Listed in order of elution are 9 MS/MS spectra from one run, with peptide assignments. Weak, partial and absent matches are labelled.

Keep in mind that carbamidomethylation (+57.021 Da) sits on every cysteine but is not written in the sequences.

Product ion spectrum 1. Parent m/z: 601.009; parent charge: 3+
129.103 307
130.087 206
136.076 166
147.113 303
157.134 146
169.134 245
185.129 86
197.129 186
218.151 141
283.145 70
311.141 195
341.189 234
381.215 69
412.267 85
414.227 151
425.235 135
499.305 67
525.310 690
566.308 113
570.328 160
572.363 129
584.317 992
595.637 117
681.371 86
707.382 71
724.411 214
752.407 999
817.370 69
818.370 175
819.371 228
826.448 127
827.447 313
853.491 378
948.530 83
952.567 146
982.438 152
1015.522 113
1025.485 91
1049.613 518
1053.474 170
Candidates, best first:
1) ARLAGDPAPVVNDIHKK: 90%
Calculated mass: 1800.0006 Da
Fragment annotation:
129.103 307 y1-H2O
130.087 206 y1-NH3
136.076 166 ?
147.113 303 y1
157.134 146 LA-CO internal
169.134 245 PV-CO internal
185.129 86 LA internal
197.129 186 PV internal
218.151 141 ?
283.145 70 ?
311.141 195 ?
341.189 234 b7++
381.215 69 ?
412.267 85 b4
414.227 151 ?
425.235 135 b9++
499.305 67 ?
525.310 690 y9++
566.308 113 b6-H2O
570.328 160 ?
572.363 129 ?
584.317 992 b6
595.637 117 ?
681.371 86 b7
707.382 71 ?
724.411 214 a8
752.407 999 b8
817.370 69 ?
818.370 175 ?
819.371 228 ?
826.448 127 ?
827.447 313 ?
853.491 378 y7
948.530 83 b10
952.567 146 y8
982.438 152 ?
1015.522 113 ?
1025.485 91 ?
1049.613 518 y9
1053.474 170 ?

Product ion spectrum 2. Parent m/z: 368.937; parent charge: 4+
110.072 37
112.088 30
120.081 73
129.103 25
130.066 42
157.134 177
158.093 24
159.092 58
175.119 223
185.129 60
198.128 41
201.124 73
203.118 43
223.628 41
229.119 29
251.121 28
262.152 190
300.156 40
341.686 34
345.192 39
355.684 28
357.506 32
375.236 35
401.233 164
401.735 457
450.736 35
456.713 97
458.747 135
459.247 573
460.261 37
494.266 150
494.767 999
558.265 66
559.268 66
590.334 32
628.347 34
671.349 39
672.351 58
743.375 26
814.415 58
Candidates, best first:
1) TSRDLHSDWLSR: 99%
Calculated mass: 1471.7168 Da
From protein: N(4)-(beta-N-acetylglucosaminyl)-L-asparaginase (Aga, Q64191)
Taxon: Mus musculus
Fragment annotation:
110.072 37 imm. H
112.088 30 imm. R-NH3
120.081 73 ?
129.103 25 ?
130.066 42 ?
157.134 177 ?
158.093 24 y1-NH3
159.092 58 imm. W
175.119 223 y1
185.129 60 ?
198.128 41 ?
201.124 73 ?
203.118 43 ?
223.628 41 ?
229.119 29 ?
251.121 28 ?
262.152 190 y2
300.156 40 ?
341.686 34 ?
345.192 39 b3
355.684 28 b6++
357.506 32 ?
375.236 35 y3
401.233 164 ?
401.735 457 ?
450.736 35 ?
456.713 97 b8++
458.747 135 ?
459.247 573 ?
460.261 37 ?
494.266 150 ?
494.767 999 ?
558.265 66 ?
559.268 66 ?
590.334 32 ?
628.347 34 ?
671.349 39 ?
672.351 58 ?
743.375 26 ?
814.415 58 ?

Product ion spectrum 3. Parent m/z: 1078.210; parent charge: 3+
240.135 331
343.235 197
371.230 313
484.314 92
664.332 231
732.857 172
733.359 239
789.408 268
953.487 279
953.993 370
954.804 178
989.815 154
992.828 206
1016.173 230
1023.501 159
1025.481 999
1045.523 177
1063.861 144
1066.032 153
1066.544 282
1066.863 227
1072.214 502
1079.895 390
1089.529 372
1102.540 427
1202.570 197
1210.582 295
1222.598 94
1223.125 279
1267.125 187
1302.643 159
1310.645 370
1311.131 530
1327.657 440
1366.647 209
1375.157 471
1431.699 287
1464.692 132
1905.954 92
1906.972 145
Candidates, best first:
1) VSALIESLNQKPQSTGDHPQPTDTTHTTTK: 90%
Calculated mass: 3231.6008 Da
From protein: DnaJ homolog subfamily B member 12 (Dnajb12, Q9QYI4)
Taxon: Mus musculus
Fragment annotation:
240.135 331 b3-H2O
343.235 197 a4
371.230 313 b4
484.314 92 b5
664.332 231 y12++
732.857 172 y13++
733.359 239 y13++ M+1
789.408 268 y7
953.487 279 b18++
953.993 370 b18++ M+1
954.804 178 ?
989.815 154 ?
992.828 206 ?
1016.173 230 y28+++
1023.501 159 ?
1025.481 999 y19++
1045.523 177 ?
1063.861 144 ?
1066.032 153 b20++
1066.544 282 ?
1066.863 227 ?
1072.214 502 precursor-H2O+++
1079.895 390 ?
1089.529 372 y20++
1102.540 427 y10
1202.570 197 ?
1210.582 295 y22++
1222.598 94 b23++
1223.125 279 ?
1267.125 187 y23++
1302.643 159 ?
1310.645 370 y24++
1311.131 530 ?
1327.657 440 y12
1366.647 209 y25-NH3++
1375.157 471 y25++
1431.699 287 y26++
1464.692 132 y13
1905.954 92 b18
1906.972 145 b18 M+1

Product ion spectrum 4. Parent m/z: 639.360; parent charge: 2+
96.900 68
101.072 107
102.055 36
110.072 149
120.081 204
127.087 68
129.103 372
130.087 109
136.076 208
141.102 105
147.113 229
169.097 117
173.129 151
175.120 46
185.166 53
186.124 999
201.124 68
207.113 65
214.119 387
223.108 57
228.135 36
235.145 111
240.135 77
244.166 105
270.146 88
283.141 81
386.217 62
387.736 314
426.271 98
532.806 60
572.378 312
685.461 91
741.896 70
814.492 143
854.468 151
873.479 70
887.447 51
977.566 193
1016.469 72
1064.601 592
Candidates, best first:
1) NVSYEIPSLKK: 99%
Calculated mass: 1276.7027 Da
From protein: CDK5 regulatory subunit-associated protein 3 (Cdk5rap3, Q99LM2)
Taxon: Mus musculus
Fragment annotation:
96.900 68 ?
101.072 107 ?
102.055 36 imm. E
110.072 149 ?
120.081 204 ?
127.087 68 ?
129.103 372 y1-H2O
130.087 109 y1-NH3
136.076 208 imm. Y
141.102 105 ?
147.113 229 y1
169.097 117 ?
173.129 151 SL-CO internal
175.120 46 ?
185.166 53 ?
186.124 999 a2
201.124 68 SL internal
207.113 65 ?
214.119 387 b2
223.108 57 ?
228.135 36 ?
235.145 111 ?
240.135 77 ?
244.166 105 ?
270.146 88 ?
283.141 81 b3-H2O
386.217 62 ?
387.736 314 ?
426.271 98 PSLK internal
532.806 60 y9++
572.378 312 y5
685.461 91 y6
741.896 70 ?
814.492 143 ?
854.468 151 ?
873.479 70 ?
887.447 51 ?
977.566 193 y8
1016.469 72 ?
1064.601 592 y9

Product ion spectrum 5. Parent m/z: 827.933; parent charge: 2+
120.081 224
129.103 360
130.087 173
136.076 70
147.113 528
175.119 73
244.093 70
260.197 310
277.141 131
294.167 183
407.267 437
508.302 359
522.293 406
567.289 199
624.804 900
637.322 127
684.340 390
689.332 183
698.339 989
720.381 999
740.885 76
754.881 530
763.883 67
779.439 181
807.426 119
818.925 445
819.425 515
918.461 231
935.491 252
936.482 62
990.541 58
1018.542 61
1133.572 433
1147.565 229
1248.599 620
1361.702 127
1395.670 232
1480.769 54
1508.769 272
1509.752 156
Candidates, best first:
1) HRTLPDQGLDDFLK: 99%
Calculated mass: 1653.8475 Da
From protein: Leukotriene-B4 omega-hydroxylase 3 (Cyp4f14, Q9EP75)
Taxon: Mus musculus
Fragment annotation:
120.081 224 imm. F
129.103 360 y1-H2O
130.087 173 y1-NH3
136.076 70 ?
147.113 528 y1
175.119 73 ?
244.093 70 DQ internal
260.197 310 y2
277.141 131 b2-NH3
294.167 183 b2
407.267 437 y3
508.302 359 b4
522.293 406 y4
567.289 199 b10++
624.804 900 b11++
637.322 127 y5
684.340 390 ?
689.332 183 b12-H2O++
698.339 989 b12++
720.381 999 b6
740.885 76 ?
754.881 530 b13++
763.883 67 ?
779.439 181 ?
807.426 119 y7
818.925 445 precursor-H2O++
819.425 515 precursor-NH3++
918.461 231 y8-NH3
935.491 252 y8
936.482 62 ?
990.541 58 ?
1018.542 61 b9
1133.572 433 b10
1147.565 229 y10
1248.599 620 b11
1361.702 127 y12
1395.670 232 b12
1480.769 54 ?
1508.769 272 ?
1509.752 156 ?

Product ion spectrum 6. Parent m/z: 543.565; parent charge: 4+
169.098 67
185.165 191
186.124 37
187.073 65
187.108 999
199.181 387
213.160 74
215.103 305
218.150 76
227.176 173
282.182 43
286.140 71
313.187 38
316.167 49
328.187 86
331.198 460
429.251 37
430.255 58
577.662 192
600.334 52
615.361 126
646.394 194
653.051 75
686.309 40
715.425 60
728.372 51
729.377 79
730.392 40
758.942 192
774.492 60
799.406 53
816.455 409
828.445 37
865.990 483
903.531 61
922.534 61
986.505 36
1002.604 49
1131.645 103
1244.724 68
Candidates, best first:
1) DVIIVDSGKIEVEKPFAIAK: 99%
Calculated mass: 2170.2249 Da
From protein: Peptidyl-prolyl cis-trans isomerase B (Ppib, P24369)
Taxon: Mus musculus
Fragment annotation:
169.098 67 ?
185.165 191 VI-CO internal
186.124 37 GK internal
187.073 65 ?
187.108 999 a2
199.181 387 II-CO internal
213.160 74 VI internal
215.103 305 b2
218.150 76 y2
227.176 173 II internal
282.182 43 ?
286.140 71 ?
313.187 38 ?
316.167 49 PFA internal
328.187 86 b3
331.198 460 ?
429.251 37 PFAI internal
430.255 58 ?
577.662 192 y16+++
600.334 52 ?
615.361 126 y17+++
646.394 194 y6
653.051 75 y18+++
686.309 40 ?
715.425 60 y13++
728.372 51 ?
729.377 79 ?
730.392 40 ?
758.942 192 y14++
774.492 60 y7
799.406 53 ?
816.455 409 y15++
828.445 37 ?
865.990 483 y16++
903.531 61 y8
922.534 61 y17++
986.505 36 ?
1002.604 49 y9
1131.645 103 y10
1244.724 68 y11

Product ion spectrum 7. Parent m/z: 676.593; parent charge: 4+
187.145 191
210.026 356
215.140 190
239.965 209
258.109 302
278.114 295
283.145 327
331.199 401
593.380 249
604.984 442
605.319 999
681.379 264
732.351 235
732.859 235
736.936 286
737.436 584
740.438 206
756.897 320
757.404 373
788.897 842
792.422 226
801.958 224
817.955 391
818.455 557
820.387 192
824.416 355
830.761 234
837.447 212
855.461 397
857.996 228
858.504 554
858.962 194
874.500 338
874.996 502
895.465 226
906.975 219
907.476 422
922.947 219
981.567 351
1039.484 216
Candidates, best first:
1) ELRVLEDNSALDRMLQDVQM[+15.9949]PSK: 80%
2) ELRVLEDNSALDRM[+15.9949]LQDVQMPSK: 10%
From protein: Dipeptidyl peptidase 4 (Dpp4, P28843)
Taxon: Mus musculus
Fragment annotation (best match):
187.145 191 ?
210.026 356 ?
215.140 190 a2
239.965 209 ?
258.109 302 ?
278.114 295 ?
283.145 327 ?
331.199 401 y3
593.380 249 b5-H2O
604.984 442 ?
605.319 999 ?
681.379 264 ?
732.351 235 y12++
732.859 235 y12++ M+1
736.936 286 ?
737.436 584 ?
740.438 206 b6
756.897 320 y13-CH4SO++
757.404 373 y13-CH4SO++ M+1
788.897 842 y13++
792.422 226 ?
801.958 224 ?
817.955 391 ?
818.455 557 ?
820.387 192 y7
824.416 355 y14++
830.761 234 ?
837.447 212 b7-H2O
855.461 397 b7
857.996 228 ?
858.504 554 ?
858.962 194 ?
874.500 338 ?
874.996 502 ?
895.465 226 ?
906.975 219 ?
907.476 422 ?
922.947 219 ?
981.567 351 ?
1039.484 216 ?

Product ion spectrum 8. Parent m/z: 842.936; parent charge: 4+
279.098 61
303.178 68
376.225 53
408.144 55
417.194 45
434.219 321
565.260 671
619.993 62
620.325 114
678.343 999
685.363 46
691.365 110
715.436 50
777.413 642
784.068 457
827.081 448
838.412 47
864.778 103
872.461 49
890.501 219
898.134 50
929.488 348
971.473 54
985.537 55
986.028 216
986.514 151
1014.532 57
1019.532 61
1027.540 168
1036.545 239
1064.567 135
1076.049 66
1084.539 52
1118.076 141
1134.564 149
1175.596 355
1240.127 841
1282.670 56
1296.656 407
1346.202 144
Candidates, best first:
1) AQLGEDIRRIPIHNEDITYDELVLMMQR: 90%
Calculated mass: 3367.7017 Da
From protein: TFG protein (Tfg, Q9Z1A1)
Taxon: Mus musculus
Fragment annotation:
279.098 61 YD internal
303.178 68 y2
376.225 53 ?
408.144 55 YDE internal
417.194 45 y3-NH3
434.219 321 y3
565.260 671 y4
619.993 62 b16+++
620.325 114 b16+++ M+1
678.343 999 y5
685.363 46 ?
691.365 110 b18+++
715.436 50 ?
777.413 642 y6
784.068 457 b20+++
827.081 448 b21+++
838.412 47 ?
864.778 103 b22+++
872.461 49 ?
890.501 219 y7
898.134 50 ?
929.488 348 b16++
971.473 54 ?
985.537 55 ?
986.028 216 b17++
986.514 151 ?
1014.532 57 ?
1019.532 61 y8
1027.540 168 b18-H2O++
1036.545 239 b18++
1064.567 135 ?
1076.049 66 ?
1084.539 52 ?
1118.076 141 b19++
1134.564 149 y9
1175.596 355 b20++
1240.127 841 b21++
1282.670 56 ?
1296.656 407 b22++
1346.202 144 b23++
Apparently also in the isolation window: YIVFVEGYPLTISGK, charge 2, m/z 843.46; its peaks: b3 376.23, y7 715.44, y10 1064.57, b11 1282.67

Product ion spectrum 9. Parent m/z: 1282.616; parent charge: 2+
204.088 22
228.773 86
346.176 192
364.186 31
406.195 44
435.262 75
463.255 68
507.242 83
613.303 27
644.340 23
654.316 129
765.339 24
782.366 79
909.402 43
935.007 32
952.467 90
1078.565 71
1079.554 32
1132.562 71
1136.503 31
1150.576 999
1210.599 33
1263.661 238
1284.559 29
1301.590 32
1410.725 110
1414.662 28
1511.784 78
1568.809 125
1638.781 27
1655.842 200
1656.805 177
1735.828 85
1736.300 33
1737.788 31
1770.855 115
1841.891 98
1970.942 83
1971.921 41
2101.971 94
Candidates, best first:
1) YSLVMEADSGTFLPTGLQFTGSDK: 99%
Calculated mass: 2563.2152 Da
From protein: Carboxypeptidase Q (Cpq, Q9WVJ3)
Taxon: Mus musculus
Fragment annotation:
204.088 22 ?
228.773 86 ?
346.176 192 b3-H2O
364.186 31 b3
406.195 44 y4
435.262 75 a4
463.255 68 b4
507.242 83 y5
613.303 27 ?
644.340 23 PTGLQF internal
654.316 129 y6
765.339 24 y7-NH3
782.366 79 y7
909.402 43 b8
935.007 32 ?
952.467 90 y9
1078.565 71 ?
1079.554 32 ?
1132.562 71 y11-H2O
1136.503 31 b11-H2O
1150.576 999 y11
1210.599 33 ?
1263.661 238 y12
1284.559 29 ?
1301.590 32 b12
1410.725 110 y13
1414.662 28 b13
1511.784 78 y14
1568.809 125 y15
1638.781 27 y16-NH3
1655.842 200 y16
1656.805 177 ?
1735.828 85 ?
1736.300 33 ?
1737.788 31 ?
1770.855 115 y17
1841.891 98 y18
1970.942 83 y19
1971.921 41 ?
2101.971 94 y20

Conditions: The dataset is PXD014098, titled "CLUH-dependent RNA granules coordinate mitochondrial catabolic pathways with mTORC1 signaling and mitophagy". Species of origin: Mus musculus. The study asks how the mRNA-binding protein CLUH organises mitochondrial metabolism in liver cells in response to nutrients. Label-free proteomics compared primary hepatocytes from liver-specific Cluh knockout mice and wild-type littermates, under basal glucose-rich medium and after 2 h of HBSS starvation. Conditions of this sample: material: primary hepatocytes; genotype: liver-specific Cluh knockout. Proteolytic enzyme: trypsin. Spectra were recorded on Q Exactive using HCD fragmentation.